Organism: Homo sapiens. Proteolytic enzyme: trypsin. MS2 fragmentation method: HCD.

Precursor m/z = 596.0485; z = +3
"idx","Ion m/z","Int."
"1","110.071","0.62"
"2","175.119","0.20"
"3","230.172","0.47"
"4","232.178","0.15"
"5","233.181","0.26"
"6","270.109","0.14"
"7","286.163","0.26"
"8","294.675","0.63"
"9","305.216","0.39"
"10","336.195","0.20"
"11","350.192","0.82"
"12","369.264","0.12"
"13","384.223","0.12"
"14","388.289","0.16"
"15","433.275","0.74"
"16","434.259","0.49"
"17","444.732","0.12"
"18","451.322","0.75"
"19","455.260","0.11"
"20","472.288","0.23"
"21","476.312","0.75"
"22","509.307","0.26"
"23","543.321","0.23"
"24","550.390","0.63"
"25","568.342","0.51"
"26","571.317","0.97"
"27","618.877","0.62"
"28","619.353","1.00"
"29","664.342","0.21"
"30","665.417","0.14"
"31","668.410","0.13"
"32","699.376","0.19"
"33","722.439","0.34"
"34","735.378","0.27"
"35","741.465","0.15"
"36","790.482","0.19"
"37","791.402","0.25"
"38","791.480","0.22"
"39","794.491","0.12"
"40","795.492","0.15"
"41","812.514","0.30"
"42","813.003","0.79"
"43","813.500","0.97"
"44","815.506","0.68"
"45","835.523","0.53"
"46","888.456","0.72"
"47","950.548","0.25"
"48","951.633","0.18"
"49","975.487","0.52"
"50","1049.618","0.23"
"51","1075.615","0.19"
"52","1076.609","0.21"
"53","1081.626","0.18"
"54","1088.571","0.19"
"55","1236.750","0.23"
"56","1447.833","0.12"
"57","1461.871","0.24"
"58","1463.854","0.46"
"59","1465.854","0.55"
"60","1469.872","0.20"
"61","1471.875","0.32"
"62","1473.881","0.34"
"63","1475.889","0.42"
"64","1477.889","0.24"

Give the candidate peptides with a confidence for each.
- [TMTpro]-K[TMTpro]VDLGDVK[TMTpro], probability 99%

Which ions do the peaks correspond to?
intact tag	305.216
b1^2	369.264
y1	451.322
b3^2	476.312
y2	550.390
b6^2	618.877
y3	665.417
b7^2	668.410
y4	722.439
y5	835.523
y6	950.548
y7	1049.618
b6	1236.750